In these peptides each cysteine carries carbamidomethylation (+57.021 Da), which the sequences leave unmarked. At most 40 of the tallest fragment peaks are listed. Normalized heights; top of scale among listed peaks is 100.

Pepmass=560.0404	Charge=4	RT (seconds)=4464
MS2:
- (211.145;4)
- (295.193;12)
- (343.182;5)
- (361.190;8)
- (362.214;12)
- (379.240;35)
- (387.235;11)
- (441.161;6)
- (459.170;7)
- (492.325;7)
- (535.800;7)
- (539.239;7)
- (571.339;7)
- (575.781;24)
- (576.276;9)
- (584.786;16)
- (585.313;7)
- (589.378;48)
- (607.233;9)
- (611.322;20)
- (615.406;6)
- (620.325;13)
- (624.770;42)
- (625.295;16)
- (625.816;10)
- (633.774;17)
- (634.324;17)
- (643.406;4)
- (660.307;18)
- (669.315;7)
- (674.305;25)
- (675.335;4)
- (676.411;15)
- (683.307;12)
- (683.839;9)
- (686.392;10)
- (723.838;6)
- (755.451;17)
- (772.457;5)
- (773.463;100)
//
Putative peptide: ER(+6)S(ph)PS(ph)PLR(+6)GNVVPSPLPTR(+6) (good)
Calculated monoisotopic mass: 2236.1265 Da
Precursor mass error: +2.7 ppm
Backbone bonds with an ion: 8 of 18
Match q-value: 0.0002
Protein match: Calcium-regulated heat-stable protein 1 (CARHSP1, Q9Y2V2)
Position in protein: 28-46
Precursor neutral mass: 2236.132 Da
Fragment assignments: 773.463 y7; 589.378 y5; 624.770 b10-H2O(2+); 379.240 y3; 674.305 b11-H2O(2+); 755.451 y7-H2O; 633.774 b10(2+); 634.324 b11-H3PO4(2+); 584.786 b10-H3PO4(2+); 676.411 y6; 683.307 b11(2+); 295.193 y5(2+); 362.214 y3-NH3; 387.235 y7(2+); 361.190 b3-H3PO4; 539.239 b8-H2O(2+); 459.170 b3; 492.325 y4; 723.838 b12-H2O(2+); 441.161 b3-H2O; 211.145 PL internal

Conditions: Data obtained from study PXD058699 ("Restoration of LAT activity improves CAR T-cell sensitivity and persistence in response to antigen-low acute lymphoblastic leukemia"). The origin of the sample is Homo sapiens. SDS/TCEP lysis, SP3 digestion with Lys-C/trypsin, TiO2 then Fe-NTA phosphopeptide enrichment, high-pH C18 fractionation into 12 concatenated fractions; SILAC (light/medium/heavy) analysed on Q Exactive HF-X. Conditions of this sample: strain: Jurkat (CD22BBz CAR clone) co-incubated with NALM6; material: cells; time: 15 min co-incubation; extract: phosphopeptides (TiO2 and Fe-NTA enrichment); fraction: high pH fraction 6. Enzyme: trypsin. How were the spectra acquired? On Q Exactive HF-X, using HCD.